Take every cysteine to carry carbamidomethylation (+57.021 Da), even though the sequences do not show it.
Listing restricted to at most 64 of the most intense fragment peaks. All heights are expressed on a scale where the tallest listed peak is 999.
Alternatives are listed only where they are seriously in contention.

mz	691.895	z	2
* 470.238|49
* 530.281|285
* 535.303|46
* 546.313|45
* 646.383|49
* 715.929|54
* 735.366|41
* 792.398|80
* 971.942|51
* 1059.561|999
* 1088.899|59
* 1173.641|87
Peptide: LPIPGLGAENVFR
Reliability: probable
Alternatives: none close
Elemental formula: C64H103N17O17
Calculated mass: 1381.7718 Da
Matched intensity: 79%
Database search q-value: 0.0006
Observed mass: 1381.775 Da
Peak assignments: 535.30: y4 | 735.37: y6 +AE | 792.40: y7 +G | 1059.56: y10 +PGL | 530.28: y10++

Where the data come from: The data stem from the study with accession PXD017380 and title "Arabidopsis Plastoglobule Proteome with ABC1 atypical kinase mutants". The sample was obtained from Arabidopsis thaliana. Conditions of this sample: strain: Col-0; time: 2.5 weeks growth; medium: soil, 16 hour photoperiod. The proteins underwent trypsin digestion. The spectra were recorded on Q Exactive.